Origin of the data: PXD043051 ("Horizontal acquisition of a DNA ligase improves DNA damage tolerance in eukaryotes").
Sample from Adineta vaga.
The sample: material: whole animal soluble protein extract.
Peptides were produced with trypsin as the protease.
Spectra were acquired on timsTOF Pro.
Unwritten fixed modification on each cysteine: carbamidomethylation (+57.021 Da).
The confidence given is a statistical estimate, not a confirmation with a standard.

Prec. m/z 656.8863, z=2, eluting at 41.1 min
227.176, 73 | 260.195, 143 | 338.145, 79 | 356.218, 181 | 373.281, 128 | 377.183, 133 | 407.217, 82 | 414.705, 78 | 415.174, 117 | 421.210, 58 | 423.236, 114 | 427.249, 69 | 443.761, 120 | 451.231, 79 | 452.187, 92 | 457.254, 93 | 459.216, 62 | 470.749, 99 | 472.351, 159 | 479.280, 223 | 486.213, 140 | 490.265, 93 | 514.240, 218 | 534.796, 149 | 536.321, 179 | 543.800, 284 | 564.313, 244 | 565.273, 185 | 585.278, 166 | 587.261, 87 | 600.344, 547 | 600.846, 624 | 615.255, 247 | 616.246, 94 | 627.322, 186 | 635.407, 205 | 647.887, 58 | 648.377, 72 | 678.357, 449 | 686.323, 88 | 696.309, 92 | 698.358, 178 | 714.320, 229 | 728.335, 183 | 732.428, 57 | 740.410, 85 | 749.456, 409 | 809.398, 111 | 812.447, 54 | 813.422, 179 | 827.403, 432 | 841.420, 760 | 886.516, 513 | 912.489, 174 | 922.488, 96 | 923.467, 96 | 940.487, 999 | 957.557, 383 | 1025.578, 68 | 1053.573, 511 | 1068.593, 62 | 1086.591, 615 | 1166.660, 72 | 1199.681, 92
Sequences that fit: {"ILEAHNYVIIK": "99%"}
Modified residues: none
Molecular formula: C62H101N15O16
Intensity explained: 78%
Cleavages seen: 10 of 10
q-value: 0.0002
Measured neutral mass: 1311.758 Da
Interpreted peaks:
227.176, 73 b2 | 260.195, 143 y2 | 338.145, 79 int(EAH) | 356.218, 181 b3 | 373.281, 128 y3 | 377.183, 133 int(NYV) | 407.217, 82 unknown | 414.705, 78 unknown | 415.174, 117 int(HNY) | 421.210, 58 b7 2+ | 423.236, 114 unknown | 427.249, 69 b4 | 443.761, 120 y7 2+ | 451.231, 79 int(LEAH) | 452.187, 92 int(EAHN) | 457.254, 93 unknown | 459.216, 62 unknown | 470.749, 99 b8 2+ | 472.351, 159 y4 | 479.280, 223 y8 2+ | 486.213, 140 int(AHNY) | 490.265, 93 int(NYVI) | 514.240, 218 int(HNYV) | 534.796, 149 y9-H2O 2+ | 536.321, 179 a5 | 543.800, 284 y9 2+ | 564.313, 244 b5 | 565.273, 185 unknown | 585.278, 166 unknown | 587.261, 87 unknown | 600.344, 547 y10 2+ | 600.846, 624 y10 2+ iso1 | 615.255, 247 unknown | 616.246, 94 unknown | 627.322, 186 unknown | 635.407, 205 y5 | 647.887, 58 p-H2O 2+ | 648.377, 72 p-NH3 2+ | 678.357, 449 b6 | 686.323, 88 unknown | 696.309, 92 unknown | 698.358, 178 unknown | 714.320, 229 unknown | 728.335, 183 unknown | 732.428, 57 y6-NH3 | 740.410, 85 unknown | 749.456, 409 y6 | 809.398, 111 unknown | 812.447, 54 unknown | 813.422, 179 a7 | 827.403, 432 unknown | 841.420, 760 b7 | 886.516, 513 y7 | 912.489, 174 a8 | 922.488, 96 b8-H2O | 923.467, 96 b8-NH3 | 940.487, 999 b8 | 957.557, 383 y8 | 1025.578, 68 a9 | 1053.573, 511 b9 | 1068.593, 62 y9-H2O | 1086.591, 615 y9 | 1166.660, 72 b10 | 1199.681, 92 y10